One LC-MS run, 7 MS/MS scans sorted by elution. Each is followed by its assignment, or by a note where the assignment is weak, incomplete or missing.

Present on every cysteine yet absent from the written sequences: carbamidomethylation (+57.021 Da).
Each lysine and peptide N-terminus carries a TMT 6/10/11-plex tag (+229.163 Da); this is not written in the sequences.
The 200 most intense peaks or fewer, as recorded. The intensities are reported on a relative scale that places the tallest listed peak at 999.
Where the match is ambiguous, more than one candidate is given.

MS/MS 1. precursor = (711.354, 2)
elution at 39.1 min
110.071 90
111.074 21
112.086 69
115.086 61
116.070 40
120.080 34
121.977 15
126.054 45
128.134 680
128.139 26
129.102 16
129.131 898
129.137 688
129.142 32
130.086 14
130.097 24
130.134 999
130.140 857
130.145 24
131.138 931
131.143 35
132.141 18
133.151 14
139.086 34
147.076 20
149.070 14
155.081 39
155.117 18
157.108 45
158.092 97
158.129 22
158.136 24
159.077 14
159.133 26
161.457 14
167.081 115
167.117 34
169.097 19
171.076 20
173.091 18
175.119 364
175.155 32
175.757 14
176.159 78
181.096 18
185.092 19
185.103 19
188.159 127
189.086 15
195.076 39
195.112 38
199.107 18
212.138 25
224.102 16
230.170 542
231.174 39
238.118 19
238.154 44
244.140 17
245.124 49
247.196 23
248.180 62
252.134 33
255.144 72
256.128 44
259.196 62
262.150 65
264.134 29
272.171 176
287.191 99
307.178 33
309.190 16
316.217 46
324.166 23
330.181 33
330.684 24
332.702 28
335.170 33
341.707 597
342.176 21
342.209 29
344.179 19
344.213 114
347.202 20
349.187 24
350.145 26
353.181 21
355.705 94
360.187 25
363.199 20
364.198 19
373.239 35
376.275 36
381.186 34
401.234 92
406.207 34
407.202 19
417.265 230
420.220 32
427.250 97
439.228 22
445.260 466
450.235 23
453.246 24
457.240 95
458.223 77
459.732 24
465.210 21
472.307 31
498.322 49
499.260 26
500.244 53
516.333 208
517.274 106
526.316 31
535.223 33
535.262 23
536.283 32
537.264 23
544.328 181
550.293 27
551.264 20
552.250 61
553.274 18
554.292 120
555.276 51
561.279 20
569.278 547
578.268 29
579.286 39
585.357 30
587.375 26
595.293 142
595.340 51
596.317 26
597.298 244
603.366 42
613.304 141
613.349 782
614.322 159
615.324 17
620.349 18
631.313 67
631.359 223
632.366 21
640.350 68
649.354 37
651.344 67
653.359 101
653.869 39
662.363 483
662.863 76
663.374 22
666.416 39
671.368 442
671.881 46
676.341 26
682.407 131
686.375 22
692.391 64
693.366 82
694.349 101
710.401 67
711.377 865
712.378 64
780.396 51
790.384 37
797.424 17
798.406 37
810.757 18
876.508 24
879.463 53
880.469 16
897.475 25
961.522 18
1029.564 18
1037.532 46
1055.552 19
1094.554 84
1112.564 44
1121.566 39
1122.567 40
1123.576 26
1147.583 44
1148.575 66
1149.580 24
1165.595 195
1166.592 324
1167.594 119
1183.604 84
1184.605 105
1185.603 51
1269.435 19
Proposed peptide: GGTVS[Phospho]PPPGTSR
Probability: 99%
Alternative assignments: none close
Peak assignments: [(130.134, "reporter"), (131.138, "reporter"), (129.131, "reporter"), (130.140, "reporter"), (613.349, "b5-H3PO4"), (129.137, "reporter"), (128.134, "reporter"), (230.170, "tag ion"), (662.363, "prec-H3PO4++"), (445.260, "b3"), (175.119, "y1"), (597.298, "y6-NH3"), (417.265, "a3"), (516.333, "a4"), (544.328, "b4"), (614.322, "y6"), (344.213, "b2"), (517.274, "y5"), (694.349, "y7-NH3"), (287.191, "b1"), (158.092, "y1-NH3"), (427.250, "b3-H2O"), (693.366, "y7-H2O"), (662.863, "prec-H3PO4++ isotope"), (112.086, "imm. R-NH3"), (262.150, "y2"), (259.196, "a1"), (879.463, "y9-H3PO4"), (500.244, "y5-NH3"), (780.396, "y8-H3PO4"), (245.124, "y2-NH3"), (1037.532, "y11-H3PO4"), (316.217, "a2"), (157.108, "y1-H2O"), (256.128, "internal-PGT"), (231.174, "tag ion isotope"), (131.143, "reporter"), (252.134, "internal-PPG"), (129.142, "reporter"), (420.220, "y4"), (526.316, "b4-H2O"), (128.139, "reporter"), (596.317, "y6-H2O"), (499.260, "y5-H2O"), (349.187, "internal-PPPG"), (130.145, "reporter"), (450.235, "internal-PPPGT"), (537.264, "internal-PPPGTS"), (353.181, "internal-PPGT"), (363.199, "y3"), (238.118, "internal-PGT-H2O"), (961.522, "b9-H3PO4"), (132.141, "reporter isotope"), (244.140, "y2-H2O"), (615.324, "y6 isotope"), (880.469, "y9-H3PO4 isotope")]

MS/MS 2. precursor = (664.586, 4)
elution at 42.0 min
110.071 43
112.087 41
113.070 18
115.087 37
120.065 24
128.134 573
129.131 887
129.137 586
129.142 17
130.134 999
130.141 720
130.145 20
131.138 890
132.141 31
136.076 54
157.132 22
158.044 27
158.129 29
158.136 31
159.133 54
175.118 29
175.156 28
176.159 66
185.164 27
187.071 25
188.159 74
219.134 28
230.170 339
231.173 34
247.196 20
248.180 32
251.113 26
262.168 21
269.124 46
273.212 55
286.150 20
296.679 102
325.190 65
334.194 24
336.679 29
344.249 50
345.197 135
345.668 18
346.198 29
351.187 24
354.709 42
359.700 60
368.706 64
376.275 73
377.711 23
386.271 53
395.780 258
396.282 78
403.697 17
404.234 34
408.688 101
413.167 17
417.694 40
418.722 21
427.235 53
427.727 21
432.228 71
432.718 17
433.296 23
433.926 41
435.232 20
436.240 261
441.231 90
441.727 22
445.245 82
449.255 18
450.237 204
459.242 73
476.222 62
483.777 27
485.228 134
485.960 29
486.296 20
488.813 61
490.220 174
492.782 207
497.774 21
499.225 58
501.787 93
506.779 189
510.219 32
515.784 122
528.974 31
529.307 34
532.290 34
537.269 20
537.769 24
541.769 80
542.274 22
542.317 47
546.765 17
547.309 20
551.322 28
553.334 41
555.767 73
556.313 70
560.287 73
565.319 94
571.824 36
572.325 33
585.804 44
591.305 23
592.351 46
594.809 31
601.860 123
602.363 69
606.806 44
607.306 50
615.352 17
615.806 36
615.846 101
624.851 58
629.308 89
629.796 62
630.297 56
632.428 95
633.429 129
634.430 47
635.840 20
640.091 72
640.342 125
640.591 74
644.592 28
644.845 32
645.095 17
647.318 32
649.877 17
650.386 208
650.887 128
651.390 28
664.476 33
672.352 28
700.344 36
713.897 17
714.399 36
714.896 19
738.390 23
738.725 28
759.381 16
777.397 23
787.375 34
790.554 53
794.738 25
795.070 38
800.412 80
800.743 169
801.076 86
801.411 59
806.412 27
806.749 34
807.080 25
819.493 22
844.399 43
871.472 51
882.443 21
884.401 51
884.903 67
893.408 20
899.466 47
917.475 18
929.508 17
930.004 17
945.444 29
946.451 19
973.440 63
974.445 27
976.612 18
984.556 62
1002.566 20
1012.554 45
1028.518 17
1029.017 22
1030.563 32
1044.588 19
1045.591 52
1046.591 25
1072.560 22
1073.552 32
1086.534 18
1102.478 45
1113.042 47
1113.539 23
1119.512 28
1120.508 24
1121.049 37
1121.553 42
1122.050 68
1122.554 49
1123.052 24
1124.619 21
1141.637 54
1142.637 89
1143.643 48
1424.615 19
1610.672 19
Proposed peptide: DSQSAS[Phospho]GEERPPEADGKK
Probability: 90%
Alternative assignments: DSQS[Phospho]ASGEERPPEADGKK, 10%
The peaks do not settle the modification site.
Peak assignments (first sequence): [(130.134, "reporter"), (131.138, "reporter"), (129.131, "reporter"), (130.141, "reporter"), (129.137, "reporter"), (128.134, "reporter"), (230.170, "tag ion"), (395.780, "y3++"), (650.386, "y8++"), (345.197, "b1"), (650.887, "y8++ isotope"), (640.342, "prec-H3PO4++++ isotope"), (601.860, "y7++"), (629.308, "b4-H2O"), (396.282, "y3++ isotope"), (640.591, "prec-H3PO4++++ 2nd isotope"), (560.287, "b3"), (376.275, "y1"), (640.091, "prec-H3PO4++++"), (432.228, "b2"), (602.363, "y7++ isotope"), (884.903, "b15-H3PO4++ isotope"), (973.440, "b8-H3PO4"), (629.796, "b10-H3PO4++"), (488.813, "y5++"), (630.297, "b10-H3PO4++ isotope"), (790.554, "y3"), (884.401, "b15-H3PO4++"), (1102.478, "b9-H3PO4"), (844.399, "b7-H3PO4"), (112.087, "imm. R-NH3"), (553.334, "y6++"), (433.926, "y8+++"), (700.344, "b5-H2O"), (529.307, "y10+++ isotope"), (404.234, "a2"), (787.375, "b6-H3PO4"), (231.173, "tag ion isotope"), (532.290, "a3"), (510.219, "internal-PPEAD"), (647.318, "b4"), (528.974, "y10+++"), (132.141, "reporter isotope"), (346.198, "b1 isotope"), (485.960, "y9+++"), (651.390, "y8++ 2nd isotope"), (974.445, "b8-H3PO4 isotope"), (130.145, "reporter"), (486.296, "y9+++ isotope"), (976.612, "y5"), (413.167, "internal-PEAD"), (129.142, "reporter")]

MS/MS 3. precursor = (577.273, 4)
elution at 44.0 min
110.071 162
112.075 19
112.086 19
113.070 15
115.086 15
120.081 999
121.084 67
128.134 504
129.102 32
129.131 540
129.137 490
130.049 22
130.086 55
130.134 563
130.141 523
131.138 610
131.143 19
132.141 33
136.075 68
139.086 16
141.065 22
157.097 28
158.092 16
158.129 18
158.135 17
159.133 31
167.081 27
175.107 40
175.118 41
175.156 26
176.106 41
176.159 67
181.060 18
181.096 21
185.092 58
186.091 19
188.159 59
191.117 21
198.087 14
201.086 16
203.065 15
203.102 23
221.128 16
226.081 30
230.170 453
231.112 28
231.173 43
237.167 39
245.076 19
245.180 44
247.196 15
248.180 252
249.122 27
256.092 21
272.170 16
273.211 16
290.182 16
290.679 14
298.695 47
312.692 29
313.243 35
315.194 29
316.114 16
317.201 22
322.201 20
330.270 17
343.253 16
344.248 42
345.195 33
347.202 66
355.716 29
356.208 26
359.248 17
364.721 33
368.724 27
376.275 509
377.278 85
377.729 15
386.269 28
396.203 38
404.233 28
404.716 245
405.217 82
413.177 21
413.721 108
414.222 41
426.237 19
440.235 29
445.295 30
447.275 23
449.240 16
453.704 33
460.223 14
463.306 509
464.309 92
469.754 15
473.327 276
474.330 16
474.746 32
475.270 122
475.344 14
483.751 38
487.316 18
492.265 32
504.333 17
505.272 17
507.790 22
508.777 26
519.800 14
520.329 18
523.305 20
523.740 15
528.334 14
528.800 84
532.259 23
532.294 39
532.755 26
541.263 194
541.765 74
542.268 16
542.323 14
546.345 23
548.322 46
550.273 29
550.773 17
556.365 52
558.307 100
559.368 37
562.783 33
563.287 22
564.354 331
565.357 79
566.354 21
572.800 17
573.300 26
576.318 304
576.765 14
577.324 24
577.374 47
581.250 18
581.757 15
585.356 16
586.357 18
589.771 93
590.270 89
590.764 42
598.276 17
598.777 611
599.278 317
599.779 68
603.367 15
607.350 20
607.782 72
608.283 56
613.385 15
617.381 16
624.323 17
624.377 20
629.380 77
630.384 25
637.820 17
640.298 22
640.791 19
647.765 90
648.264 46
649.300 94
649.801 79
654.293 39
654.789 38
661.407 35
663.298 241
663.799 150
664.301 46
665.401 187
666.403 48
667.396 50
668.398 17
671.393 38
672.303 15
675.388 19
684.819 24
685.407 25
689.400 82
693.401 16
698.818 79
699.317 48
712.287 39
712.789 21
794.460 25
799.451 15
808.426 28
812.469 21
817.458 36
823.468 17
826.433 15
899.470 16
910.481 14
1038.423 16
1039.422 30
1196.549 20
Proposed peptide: RTHS[Phospho]DASDDEAFTTSK
Probability: 98%
Alternative assignments: none close
Peak assignments: [(120.081, "imm. F"), (598.777, "b9-H3PO4++"), (131.138, "reporter"), (130.134, "reporter"), (129.131, "reporter"), (130.141, "reporter"), (376.275, "y1"), (463.306, "y2"), (128.134, "reporter"), (129.137, "reporter"), (230.170, "tag ion"), (564.354, "y3"), (599.278, "b9-H3PO4++ isotope"), (404.716, "b5-H3PO4++"), (663.298, "b10-H3PO4++"), (541.263, "b8-H3PO4++"), (665.401, "y4"), (110.071, "imm. H"), (663.799, "b10-H3PO4++ isotope"), (464.309, "y2 isotope"), (647.765, "b9++"), (377.278, "y1 isotope"), (405.217, "b5-H3PO4++ isotope"), (698.818, "b11-H3PO4++"), (565.357, "y3 isotope"), (541.765, "b8-H3PO4++ isotope"), (599.779, "b9-H3PO4++ 2nd isotope"), (121.084, "imm. F isotope"), (347.202, "b4-H3PO4++"), (185.092, "internal-TT-H2O"), (699.317, "b11-H3PO4++ isotope"), (666.403, "y4 isotope"), (664.301, "b10-H3PO4++ 2nd isotope"), (648.264, "b9++ isotope"), (231.173, "tag ion isotope"), (175.107, "internal-TT-CO"), (712.287, "b10++"), (483.751, "b7-H3PO4++"), (132.141, "reporter isotope"), (453.704, "b5++"), (445.295, "y2-H2O"), (312.692, "b3++"), (440.235, "b6-H3PO4++"), (808.426, "b5-H3PO4"), (231.112, "internal-FT-H2O"), (386.269, "b1"), (249.122, "internal-FT"), (794.460, "y5-H2O"), (203.102, "internal-TT"), (546.345, "y3-H2O"), (812.469, "y5"), (712.789, "b10++ isotope"), (624.377, "b3"), (1196.549, "b9-H3PO4"), (607.350, "b3-NH3"), (131.143, "reporter"), (245.076, "internal-DE"), (112.086, "imm. R-NH3"), (581.250, "b8-H2O++"), (487.316, "b2"), (359.248, "y1-NH3"), (316.114, "internal-DEA"), (542.268, "b8-H3PO4++ 2nd isotope"), (693.401, "b4-H3PO4"), (201.086, "internal-EA"), (221.128, "internal-FT-CO"), (203.065, "internal-SD"), (581.757, "b8-H2O++ isotope")]

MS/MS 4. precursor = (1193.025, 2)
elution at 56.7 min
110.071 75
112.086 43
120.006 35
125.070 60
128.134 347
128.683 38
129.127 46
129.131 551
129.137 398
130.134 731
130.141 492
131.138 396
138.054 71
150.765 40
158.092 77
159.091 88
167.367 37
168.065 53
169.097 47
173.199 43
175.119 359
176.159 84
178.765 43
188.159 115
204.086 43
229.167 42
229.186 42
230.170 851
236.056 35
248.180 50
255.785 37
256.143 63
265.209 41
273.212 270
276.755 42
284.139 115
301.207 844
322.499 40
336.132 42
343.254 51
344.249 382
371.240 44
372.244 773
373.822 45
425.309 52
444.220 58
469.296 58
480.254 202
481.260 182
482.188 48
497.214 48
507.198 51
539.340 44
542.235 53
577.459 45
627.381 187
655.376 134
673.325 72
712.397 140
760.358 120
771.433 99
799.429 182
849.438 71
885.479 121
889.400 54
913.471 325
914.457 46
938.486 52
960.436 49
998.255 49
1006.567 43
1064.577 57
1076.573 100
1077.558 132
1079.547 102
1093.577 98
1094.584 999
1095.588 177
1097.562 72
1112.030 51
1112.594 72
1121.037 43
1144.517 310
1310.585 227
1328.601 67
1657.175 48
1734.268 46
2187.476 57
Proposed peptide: AAPWGSNPSPSAES[Phospho]TQAM[Oxidation]DR
Probability: 30%
Alternative assignments: AAPWGSNPSPS[Phospho]AESTQAM[Oxidation]DR, 30%; AAPWGSNPSPSAEST[Phospho]QAM[Oxidation]DR, 20%; AAPWGSNPS[Phospho]PSAESTQAM[Oxidation]DR, 5%
The peaks do not settle the modification site.
Peak assignments (first sequence): [(230.170, "tag ion"), (301.207, "b1"), (372.244, "b2"), (130.134, "reporter"), (129.131, "reporter"), (130.141, "reporter"), (129.137, "reporter"), (131.138, "reporter"), (344.249, "a2"), (175.119, "y1"), (128.134, "reporter"), (913.471, "b7"), (273.212, "a1"), (627.381, "a4"), (799.429, "b6"), (712.397, "b5"), (655.376, "b4"), (885.479, "a7"), (1079.547, "b9-H2O"), (771.433, "a6"), (159.091, "imm. W"), (158.092, "y1-NH3"), (673.325, "y6-CH4SO"), (1097.562, "b9"), (444.220, "y4-CH4SO"), (469.296, "b3"), (542.235, "internal-PWGSN"), (129.127, "reporter"), (112.086, "imm. R-NH3")]

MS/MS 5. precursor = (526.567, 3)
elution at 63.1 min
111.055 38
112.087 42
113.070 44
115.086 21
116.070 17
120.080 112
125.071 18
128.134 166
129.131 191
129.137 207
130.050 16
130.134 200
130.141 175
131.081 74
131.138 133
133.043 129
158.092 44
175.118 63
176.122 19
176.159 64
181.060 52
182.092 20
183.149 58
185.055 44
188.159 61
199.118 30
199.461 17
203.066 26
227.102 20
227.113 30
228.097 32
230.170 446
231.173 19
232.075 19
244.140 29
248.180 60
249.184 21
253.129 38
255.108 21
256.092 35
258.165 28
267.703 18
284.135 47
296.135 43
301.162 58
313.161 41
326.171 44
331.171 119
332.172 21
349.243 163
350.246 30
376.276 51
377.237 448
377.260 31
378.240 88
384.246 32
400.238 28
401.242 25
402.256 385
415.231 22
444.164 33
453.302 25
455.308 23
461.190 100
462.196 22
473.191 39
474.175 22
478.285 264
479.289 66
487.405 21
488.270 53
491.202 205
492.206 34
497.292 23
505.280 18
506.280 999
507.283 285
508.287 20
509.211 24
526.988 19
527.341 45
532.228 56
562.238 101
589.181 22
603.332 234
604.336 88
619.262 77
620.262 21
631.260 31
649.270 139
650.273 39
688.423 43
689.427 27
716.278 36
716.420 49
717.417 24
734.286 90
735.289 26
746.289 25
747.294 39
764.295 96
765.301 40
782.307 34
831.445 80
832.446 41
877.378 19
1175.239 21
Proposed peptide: FEPLDSACSS[Phospho]R
Probability: 85%
Alternative assignments: FEPLDSACS[Phospho]SR, 15%
The peaks do not settle the modification site.
Peak assignments (first sequence): [(506.280, "b2"), (377.237, "b1"), (230.170, "tag ion"), (507.283, "b2 isotope"), (478.285, "a2"), (603.332, "b3"), (129.137, "reporter"), (491.202, "y4-H3PO4"), (130.134, "reporter"), (129.131, "reporter"), (130.141, "reporter"), (128.134, "reporter"), (349.243, "a1"), (649.270, "y6-H3PO4"), (131.138, "reporter"), (133.043, "imm. C(cam)"), (331.171, "y3-H3PO4"), (120.080, "imm. F"), (562.238, "y5-H3PO4"), (764.295, "y7-H3PO4"), (378.240, "b1 isotope"), (604.336, "b3 isotope"), (831.445, "b5"), (479.289, "a2 isotope"), (175.118, "y1"), (488.270, "b2-H2O"), (716.420, "b4"), (185.055, "internal-DS-H2O"), (326.171, "internal-PLD"), (158.092, "y1-NH3"), (688.423, "a4"), (112.087, "imm. R-NH3"), (832.446, "b5 isotope"), (765.301, "y7-H3PO4 isotope"), (650.273, "y6-H3PO4 isotope"), (492.206, "y4-H3PO4 isotope"), (350.246, "a1 isotope"), (244.140, "y2-H3PO4"), (689.427, "a4 isotope"), (203.066, "internal-DS"), (717.417, "b4 isotope"), (589.181, "y4"), (332.172, "y3-H3PO4 isotope"), (227.102, "internal-EP"), (508.287, "b2 2nd isotope"), (877.378, "y8-H3PO4"), (176.122, "y1 isotope"), (231.173, "tag ion isotope"), (232.075, "internal-AC")]

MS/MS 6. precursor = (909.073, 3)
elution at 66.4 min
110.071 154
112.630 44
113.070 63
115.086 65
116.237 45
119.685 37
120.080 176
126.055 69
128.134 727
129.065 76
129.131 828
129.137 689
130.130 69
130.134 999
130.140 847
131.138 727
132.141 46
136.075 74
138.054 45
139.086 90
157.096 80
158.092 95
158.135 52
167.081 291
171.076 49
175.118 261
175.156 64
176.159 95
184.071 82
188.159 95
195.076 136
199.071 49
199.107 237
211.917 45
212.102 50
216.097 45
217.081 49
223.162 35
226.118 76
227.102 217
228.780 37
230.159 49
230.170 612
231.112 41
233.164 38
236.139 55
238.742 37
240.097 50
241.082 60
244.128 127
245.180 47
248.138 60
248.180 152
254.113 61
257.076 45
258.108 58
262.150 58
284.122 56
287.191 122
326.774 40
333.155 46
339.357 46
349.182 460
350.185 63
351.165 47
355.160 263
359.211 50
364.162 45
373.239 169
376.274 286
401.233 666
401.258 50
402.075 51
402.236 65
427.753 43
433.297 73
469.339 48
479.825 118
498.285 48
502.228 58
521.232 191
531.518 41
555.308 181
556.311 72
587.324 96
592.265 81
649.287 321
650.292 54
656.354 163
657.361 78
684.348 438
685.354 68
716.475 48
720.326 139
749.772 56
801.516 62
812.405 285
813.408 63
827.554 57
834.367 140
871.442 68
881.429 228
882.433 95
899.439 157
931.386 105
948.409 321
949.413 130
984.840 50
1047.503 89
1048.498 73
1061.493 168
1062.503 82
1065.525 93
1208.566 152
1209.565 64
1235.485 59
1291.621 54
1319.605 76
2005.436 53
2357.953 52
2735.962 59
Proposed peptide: GNPGEQSPS[Phospho]PEQFINNAGAGDSSR
Probability: 95%
Alternative assignments: none close
Peak assignments: [(130.134, "reporter"), (130.140, "reporter"), (129.131, "reporter"), (128.134, "reporter"), (131.138, "reporter"), (129.137, "reporter"), (401.233, "b2"), (230.170, "tag ion"), (349.182, "y3"), (684.348, "b5"), (649.287, "y7"), (948.409, "y10"), (812.405, "b6"), (355.160, "internal-PEQ"), (175.118, "y1"), (199.107, "internal-PE-CO"), (881.429, "b7-H2O"), (227.102, "internal-PE"), (521.232, "y5"), (555.308, "b4"), (120.080, "imm. F"), (373.239, "a2"), (1061.493, "y11"), (656.354, "a5"), (899.439, "b7"), (1208.566, "y12"), (834.367, "y9"), (720.326, "y8"), (949.413, "y10 isotope"), (287.191, "b1"), (931.386, "y10-NH3"), (882.433, "b7-H2O isotope"), (158.092, "y1-NH3"), (1062.503, "y11 isotope"), (592.265, "y6"), (657.361, "a5 isotope"), (129.065, "internal-AG"), (556.311, "b4 isotope"), (130.130, "reporter"), (685.354, "b5 isotope"), (871.442, "a7"), (402.236, "b2 isotope"), (1209.565, "y12 isotope"), (350.185, "y3 isotope"), (813.408, "b6 isotope"), (258.108, "internal-EQ"), (262.150, "y2"), (502.228, "internal-PEQF"), (284.122, "internal-PGE"), (650.292, "y7 isotope"), (240.097, "internal-EQ-H2O"), (212.102, "internal-NP"), (498.285, "b3"), (132.141, "reporter isotope"), (216.097, "internal-QS")]

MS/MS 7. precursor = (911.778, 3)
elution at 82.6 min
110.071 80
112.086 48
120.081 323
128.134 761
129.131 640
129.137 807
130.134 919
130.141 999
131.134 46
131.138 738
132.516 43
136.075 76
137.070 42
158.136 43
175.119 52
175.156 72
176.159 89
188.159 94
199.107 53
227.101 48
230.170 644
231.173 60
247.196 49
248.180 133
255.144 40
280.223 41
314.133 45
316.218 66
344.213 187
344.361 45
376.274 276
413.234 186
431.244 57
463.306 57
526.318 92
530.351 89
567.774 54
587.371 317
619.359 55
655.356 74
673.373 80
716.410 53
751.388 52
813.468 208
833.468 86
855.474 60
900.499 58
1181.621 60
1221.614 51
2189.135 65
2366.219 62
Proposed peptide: NSLES[Phospho]ISS[Phospho]IDRELSPEGPGK
Probability: 45%
Alternative assignments: NSLES[Phospho]IS[Phospho]SIDRELSPEGPGK, 35%; NSLESIS[Phospho]S[Phospho]IDRELSPEGPGK, 10%; NSLES[Phospho]ISSIDRELS[Phospho]PEGPGK, 5%
The peaks do not settle the modification site.
Peak assignments (first sequence): [(130.141, "reporter"), (130.134, "reporter"), (129.137, "reporter"), (128.134, "reporter"), (131.138, "reporter"), (230.170, "tag ion"), (129.131, "reporter"), (587.371, "y4"), (376.274, "y1"), (813.468, "y6"), (344.213, "b1"), (413.234, "b2-H2O"), (526.318, "b3-H2O"), (530.351, "y3"), (673.373, "b4"), (655.356, "b4-H2O"), (316.218, "a1"), (855.474, "b6-H3PO4"), (231.173, "tag ion isotope"), (900.499, "y7"), (431.244, "b2"), (716.410, "y5"), (199.107, "internal-PE-CO"), (227.101, "internal-PE"), (112.086, "imm. R-NH3"), (131.134, "reporter"), (314.133, "internal-SPE")]

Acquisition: The sample was prepared from Homo sapiens. Conditions of this sample: strain: KKU-100; material: biliary tract cancer cells; extract: IMAC phosphopeptide enrichment. Protease used: trypsin. Spectra were acquired on Q Exactive.